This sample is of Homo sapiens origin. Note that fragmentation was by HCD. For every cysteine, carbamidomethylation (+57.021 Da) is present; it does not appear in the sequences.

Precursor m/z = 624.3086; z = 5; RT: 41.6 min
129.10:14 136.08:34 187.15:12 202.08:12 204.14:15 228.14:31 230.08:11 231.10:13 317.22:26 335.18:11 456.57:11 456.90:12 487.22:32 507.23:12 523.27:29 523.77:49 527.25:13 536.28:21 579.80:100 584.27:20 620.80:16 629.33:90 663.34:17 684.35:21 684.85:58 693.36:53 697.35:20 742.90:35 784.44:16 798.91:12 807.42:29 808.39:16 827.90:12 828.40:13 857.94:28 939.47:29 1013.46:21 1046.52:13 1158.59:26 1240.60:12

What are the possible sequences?
DNKEPLNSDVQYTEVQVSSAESHKDLGK (99%)

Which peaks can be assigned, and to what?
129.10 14 y1-H2O
136.08 34 imm Y
187.15 12 unassigned
202.08 12 a2
204.14 15 y2
228.14 31 LN internal
230.08 11 b2
231.10 13 TE internal
317.22 26 y3
335.18 11 unassigned
456.57 11 unassigned
456.90 12 unassigned
487.22 32 b4
507.23 12 b9^2
523.27 29 unassigned
523.77 49 unassigned
527.25 13 PLNSD internal
536.28 21 y10^2
579.80 100 y11^2
584.27 20 b5
620.80 16 b11^2
629.33 90 y12^2
663.34 17 unassigned
684.35 21 y13-H2O^2
684.85 58 y13-NH3^2
693.36 53 y13^2
697.35 20 b6
742.90 35 y14^2
784.44 16 y7
798.91 12 y15-NH3^2
807.42 29 y15^2
808.39 16 unassigned
827.90 12 unassigned
828.40 13 unassigned
857.94 28 y16^2
939.47 29 y17^2
1013.46 21 b9
1046.52 13 unassigned
1158.59 26 y11
1240.60 12 b11

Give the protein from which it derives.
Platelet endothelial cell adhesion molecule (PECAM1, P16284), residues 679 to 706.

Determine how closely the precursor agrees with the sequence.
The calculated value is m/z 624.3052, and the resulting error is +5.4 ppm.

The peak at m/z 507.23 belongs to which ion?
m/z 507.23 is b9^2: the first 9 residues (DNKEPLNSD), charge 2+.

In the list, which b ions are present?
b2, b4, b5, b6, b9 and b11.